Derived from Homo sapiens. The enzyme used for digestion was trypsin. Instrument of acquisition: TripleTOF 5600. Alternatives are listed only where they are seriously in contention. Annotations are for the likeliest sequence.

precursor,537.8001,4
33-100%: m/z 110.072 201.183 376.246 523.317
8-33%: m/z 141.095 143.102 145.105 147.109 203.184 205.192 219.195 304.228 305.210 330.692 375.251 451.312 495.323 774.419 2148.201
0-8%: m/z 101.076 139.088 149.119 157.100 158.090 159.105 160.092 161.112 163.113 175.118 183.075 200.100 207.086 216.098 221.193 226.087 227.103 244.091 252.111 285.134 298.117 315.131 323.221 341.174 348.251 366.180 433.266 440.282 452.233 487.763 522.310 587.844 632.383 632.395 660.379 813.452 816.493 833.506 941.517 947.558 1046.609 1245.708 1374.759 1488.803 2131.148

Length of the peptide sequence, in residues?
Residue count: 13.

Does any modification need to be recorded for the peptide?
Yes, it bears an iTRAQ 8-plex tag on the N-terminus and an iTRAQ 8-plex tag on K13.

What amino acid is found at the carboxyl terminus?
K, that is, lysine.

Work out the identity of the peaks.
110.072: imm(H), 216.098: NE-CO internal, 227.103: PE internal, 244.091: NE internal, 252.111: HN internal, 285.134: FH internal, 305.210: tag ion, 315.131: NEA internal, 330.692: b(3)(2+), 348.251: a(1), 376.246: b(1), 451.312: y(1), 452.233: b(5)(2+), 487.763: b(6)(2+), 495.323: a(2), 523.317: b(2), 587.844: y(7)(2+), 632.383: a(3), 660.379: b(3), 774.419: b(4), 813.452: y(11)(2+), 816.493: y(4)-NH3, 833.506: y(4), 947.558: y(5), 1046.609: y(6), 1245.708: y(8), 1374.759: y(9), 1488.803: y(10)

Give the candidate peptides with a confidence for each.
[+304.2054]-AFHNEAQVNPERK[+304.2054] (99%)

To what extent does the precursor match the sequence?
Theoretical m/z = 537.7997, thus error = +0.7 ppm.

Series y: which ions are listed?
y1, y4, y5, y6, y7, y8, y9, y10 and y11.